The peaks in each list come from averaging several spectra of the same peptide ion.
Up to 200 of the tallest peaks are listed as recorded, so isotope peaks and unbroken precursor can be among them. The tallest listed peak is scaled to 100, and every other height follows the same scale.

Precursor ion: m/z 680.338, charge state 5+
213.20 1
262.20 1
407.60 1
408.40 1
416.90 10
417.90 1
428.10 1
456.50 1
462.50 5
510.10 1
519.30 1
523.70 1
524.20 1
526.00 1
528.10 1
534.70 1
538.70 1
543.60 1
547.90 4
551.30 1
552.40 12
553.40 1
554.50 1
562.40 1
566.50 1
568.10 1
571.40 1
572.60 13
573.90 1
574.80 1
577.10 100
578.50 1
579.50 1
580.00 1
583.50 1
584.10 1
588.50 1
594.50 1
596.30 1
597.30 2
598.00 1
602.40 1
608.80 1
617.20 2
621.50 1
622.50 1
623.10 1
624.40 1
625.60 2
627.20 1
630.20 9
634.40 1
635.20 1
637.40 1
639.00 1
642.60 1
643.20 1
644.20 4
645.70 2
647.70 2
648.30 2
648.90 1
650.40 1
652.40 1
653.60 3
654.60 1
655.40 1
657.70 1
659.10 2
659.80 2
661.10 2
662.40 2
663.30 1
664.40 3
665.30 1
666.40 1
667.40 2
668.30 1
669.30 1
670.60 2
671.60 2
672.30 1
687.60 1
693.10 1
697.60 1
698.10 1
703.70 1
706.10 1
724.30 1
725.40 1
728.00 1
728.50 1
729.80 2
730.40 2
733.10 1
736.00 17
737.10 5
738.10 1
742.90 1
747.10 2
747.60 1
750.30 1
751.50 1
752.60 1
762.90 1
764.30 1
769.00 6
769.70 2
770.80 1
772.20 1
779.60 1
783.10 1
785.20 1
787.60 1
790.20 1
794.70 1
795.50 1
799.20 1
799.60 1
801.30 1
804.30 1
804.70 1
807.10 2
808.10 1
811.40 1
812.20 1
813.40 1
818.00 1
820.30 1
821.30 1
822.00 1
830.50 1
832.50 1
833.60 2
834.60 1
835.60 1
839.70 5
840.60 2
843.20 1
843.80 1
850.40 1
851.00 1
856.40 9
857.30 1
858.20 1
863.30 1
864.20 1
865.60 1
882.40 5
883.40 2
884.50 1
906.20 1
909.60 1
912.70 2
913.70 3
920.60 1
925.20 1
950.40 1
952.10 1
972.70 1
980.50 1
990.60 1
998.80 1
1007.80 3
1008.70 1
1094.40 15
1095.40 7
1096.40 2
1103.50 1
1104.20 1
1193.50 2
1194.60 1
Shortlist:
* GGAEVHIFAPDVPQMHVIDHTKGEPSEKESR [secure]
Modified residues: none
Elemental formula: C147H229N43O48S
Explained intensity: 25%
Cleavages seen: 6 of 30
Peak identities: 416.90 (y7^2) | 547.90 (b11^2) | 630.20 (y5-H2O) | 664.40 (b7) | 665.30 (b7 isotope) | 736.00 (y19^3) | 769.00 (y20^3) | 839.70 (y22^3) | 856.40 (y15^2 or b24^3) | 882.40 (b9) | 883.40 (b9 isotope) | 1007.80 (b19^2) | 1094.40 (b11) | 1095.40 (b11 isotope)

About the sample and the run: Source species: Rattus norvegicus. Note that fragmentation was by CID. Low-resolution MS/MS; allow 0.5 m/z on fragment masses.